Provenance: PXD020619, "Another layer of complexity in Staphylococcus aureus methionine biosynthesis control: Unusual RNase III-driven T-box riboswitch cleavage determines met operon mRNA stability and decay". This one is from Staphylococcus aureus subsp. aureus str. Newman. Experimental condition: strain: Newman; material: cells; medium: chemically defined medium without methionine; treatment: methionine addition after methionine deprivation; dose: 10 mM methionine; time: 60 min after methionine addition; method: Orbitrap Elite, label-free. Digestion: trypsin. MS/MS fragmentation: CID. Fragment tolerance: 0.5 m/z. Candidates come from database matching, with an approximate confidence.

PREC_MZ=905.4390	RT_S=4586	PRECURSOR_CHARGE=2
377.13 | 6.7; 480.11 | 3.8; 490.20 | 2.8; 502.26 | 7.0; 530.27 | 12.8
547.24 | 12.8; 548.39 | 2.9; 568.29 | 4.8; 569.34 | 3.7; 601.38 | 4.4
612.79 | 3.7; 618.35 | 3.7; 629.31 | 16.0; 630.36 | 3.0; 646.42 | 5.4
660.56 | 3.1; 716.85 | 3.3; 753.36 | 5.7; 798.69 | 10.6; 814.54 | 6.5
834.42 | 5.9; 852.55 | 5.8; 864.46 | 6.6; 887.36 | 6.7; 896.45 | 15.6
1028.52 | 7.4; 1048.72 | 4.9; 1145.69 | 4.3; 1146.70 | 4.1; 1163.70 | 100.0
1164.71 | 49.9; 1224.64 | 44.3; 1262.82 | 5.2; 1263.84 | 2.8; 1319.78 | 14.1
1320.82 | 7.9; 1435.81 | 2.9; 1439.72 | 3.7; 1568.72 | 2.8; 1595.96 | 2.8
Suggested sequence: QIESGAPVDVFM[+15.9949]SANTK
ID confidence: very likely, 90%
Chemical formula: C77H124N20O28S
Monoisotopic mass: 1808.8615 Da
Error: +1.1 ppm
Intensity explained: 19%
Bond coverage: 5 of 16
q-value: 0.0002
Protein match: Molybdenum ABC transporter, periplasmic molybdate-binding protein (modA, A0A0H3K9Z9)
Position in protein: 83-99
Protein's organism: Staphylococcus aureus
Precursor neutral mass: 1808.863 Da
Order not fixed by the main ion series: Q1-I2, S4-A6, P7-V8, D9-V10, F11-K17
Assignments: y5-H2O at 502.26; b6-H2O at 568.29; y11 2+ at 612.79; y7 at 814.54; y9 at 1028.52; y11 at 1224.64; y14 at 1439.72; y15 at 1568.72